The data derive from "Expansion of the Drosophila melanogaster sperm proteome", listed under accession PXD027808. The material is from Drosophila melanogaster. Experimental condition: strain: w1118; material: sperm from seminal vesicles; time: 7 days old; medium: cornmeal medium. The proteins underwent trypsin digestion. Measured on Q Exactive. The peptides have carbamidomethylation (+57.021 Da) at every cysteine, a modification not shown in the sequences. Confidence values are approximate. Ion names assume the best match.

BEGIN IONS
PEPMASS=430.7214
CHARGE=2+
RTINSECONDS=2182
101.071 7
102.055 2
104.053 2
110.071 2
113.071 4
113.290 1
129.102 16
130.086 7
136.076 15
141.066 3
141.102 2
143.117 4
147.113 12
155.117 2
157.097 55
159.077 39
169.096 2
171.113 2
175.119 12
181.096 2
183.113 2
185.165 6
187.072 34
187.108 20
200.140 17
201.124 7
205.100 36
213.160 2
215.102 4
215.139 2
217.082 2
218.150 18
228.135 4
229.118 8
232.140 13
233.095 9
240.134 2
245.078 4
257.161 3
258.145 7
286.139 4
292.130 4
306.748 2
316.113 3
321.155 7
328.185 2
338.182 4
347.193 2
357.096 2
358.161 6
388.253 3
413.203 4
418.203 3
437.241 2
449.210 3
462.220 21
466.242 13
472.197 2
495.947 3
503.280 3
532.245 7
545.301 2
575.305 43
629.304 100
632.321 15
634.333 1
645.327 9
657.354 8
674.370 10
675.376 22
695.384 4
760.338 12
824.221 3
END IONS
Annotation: 147.113 (y1 +K), 218.150 (y2 +A), 347.193 (y3 +E), 462.220 (y4 +D), 575.305 (y5 +L), 674.370 (y6 +V), 187.072 (b2 +DA), 286.139 (b3 +V), 129.102 (y1-18), 130.086 (y1-17), 200.140 (y2-18), 201.124 (y2-17), 159.077 (a2), 258.145 (a3), 316.113 (int(DEA)), 328.185 (int(VLD)), 358.161 (int(LDE)), 102.055 (imm(E))
Match: DAVLDEAK
Match confidence: 99%
Next best: none close
Modifications: none
Calculated monoisotopic mass: 859.4287 Da
Mass error: -0.5 ppm
Share of listed intensity explained: 35%
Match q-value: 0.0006
From protein: Male fertility factor kl3 (kl-3, A8Y5B7)
Position in protein: 3436-3443
Neutral mass: 859.428 Da